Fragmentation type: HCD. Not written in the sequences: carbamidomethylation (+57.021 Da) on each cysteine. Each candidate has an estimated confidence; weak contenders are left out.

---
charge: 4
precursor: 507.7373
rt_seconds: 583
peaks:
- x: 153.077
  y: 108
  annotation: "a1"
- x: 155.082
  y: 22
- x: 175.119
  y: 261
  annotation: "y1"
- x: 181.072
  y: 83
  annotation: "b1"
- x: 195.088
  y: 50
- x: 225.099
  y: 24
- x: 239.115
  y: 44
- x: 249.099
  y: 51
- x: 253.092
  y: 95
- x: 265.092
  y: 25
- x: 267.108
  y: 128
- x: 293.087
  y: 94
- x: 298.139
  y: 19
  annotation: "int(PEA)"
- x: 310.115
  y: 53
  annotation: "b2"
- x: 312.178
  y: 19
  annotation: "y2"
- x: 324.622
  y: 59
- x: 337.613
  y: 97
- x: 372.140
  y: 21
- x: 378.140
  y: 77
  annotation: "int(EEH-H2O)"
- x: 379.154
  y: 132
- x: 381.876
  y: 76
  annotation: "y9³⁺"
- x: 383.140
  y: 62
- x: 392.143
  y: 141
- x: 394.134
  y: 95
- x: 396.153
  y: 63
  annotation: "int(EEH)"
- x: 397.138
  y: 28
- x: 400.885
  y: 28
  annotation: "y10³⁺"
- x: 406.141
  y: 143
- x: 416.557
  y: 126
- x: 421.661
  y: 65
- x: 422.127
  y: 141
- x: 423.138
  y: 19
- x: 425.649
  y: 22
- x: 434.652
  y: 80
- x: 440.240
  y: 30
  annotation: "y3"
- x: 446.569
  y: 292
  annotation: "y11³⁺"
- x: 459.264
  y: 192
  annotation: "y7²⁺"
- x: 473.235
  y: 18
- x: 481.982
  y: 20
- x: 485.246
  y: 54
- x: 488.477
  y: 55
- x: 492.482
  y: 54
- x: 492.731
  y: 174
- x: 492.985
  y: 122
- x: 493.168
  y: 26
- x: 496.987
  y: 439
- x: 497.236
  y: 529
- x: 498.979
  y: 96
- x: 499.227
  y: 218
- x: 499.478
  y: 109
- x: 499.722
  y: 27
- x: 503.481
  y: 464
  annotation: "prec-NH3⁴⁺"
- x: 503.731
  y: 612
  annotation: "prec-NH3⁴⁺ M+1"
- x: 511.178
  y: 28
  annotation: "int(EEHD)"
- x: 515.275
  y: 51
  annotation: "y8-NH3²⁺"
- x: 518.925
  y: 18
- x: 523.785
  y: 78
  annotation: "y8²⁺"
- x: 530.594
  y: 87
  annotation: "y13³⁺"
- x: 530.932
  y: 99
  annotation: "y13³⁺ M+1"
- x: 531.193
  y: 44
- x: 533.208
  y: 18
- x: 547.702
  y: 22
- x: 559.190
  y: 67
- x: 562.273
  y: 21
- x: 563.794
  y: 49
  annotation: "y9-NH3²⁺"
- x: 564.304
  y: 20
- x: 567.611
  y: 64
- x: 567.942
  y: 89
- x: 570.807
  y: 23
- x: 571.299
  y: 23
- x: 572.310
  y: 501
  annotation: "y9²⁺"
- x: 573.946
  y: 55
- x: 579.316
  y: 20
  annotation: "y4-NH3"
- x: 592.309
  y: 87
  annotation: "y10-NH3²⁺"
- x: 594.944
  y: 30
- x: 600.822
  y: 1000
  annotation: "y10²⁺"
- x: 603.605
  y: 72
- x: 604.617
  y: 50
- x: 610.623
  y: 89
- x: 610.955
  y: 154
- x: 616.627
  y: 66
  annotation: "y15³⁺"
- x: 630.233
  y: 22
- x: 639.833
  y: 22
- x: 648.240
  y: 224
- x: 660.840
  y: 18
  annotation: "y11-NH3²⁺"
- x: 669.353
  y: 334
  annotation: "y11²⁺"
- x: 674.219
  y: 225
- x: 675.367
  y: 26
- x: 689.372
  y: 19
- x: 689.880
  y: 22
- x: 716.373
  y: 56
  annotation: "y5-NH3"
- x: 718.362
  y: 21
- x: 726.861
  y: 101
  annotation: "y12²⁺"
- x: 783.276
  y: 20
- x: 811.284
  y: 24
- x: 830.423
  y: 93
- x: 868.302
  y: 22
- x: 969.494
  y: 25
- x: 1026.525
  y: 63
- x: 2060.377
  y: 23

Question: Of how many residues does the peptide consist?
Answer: Its length is 16 residues.

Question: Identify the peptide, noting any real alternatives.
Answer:
1) (+43.01)-HEEHDHGPEALHRQHR | secure, 99%

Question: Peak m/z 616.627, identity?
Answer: The peak at m/z 616.627 belongs to y15³⁺, i.e. the last 15 residues (EEHDHGPEALHRQHR), charge 3+.

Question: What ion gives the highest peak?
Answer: The ion observed at m/z 600.822 is y10²⁺. It represents the last 10 residues (GPEALHRQHR), charge 2+.

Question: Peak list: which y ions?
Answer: y1, y2, y3, y7, y8, y9, y10, y11, y12, y13 and y15.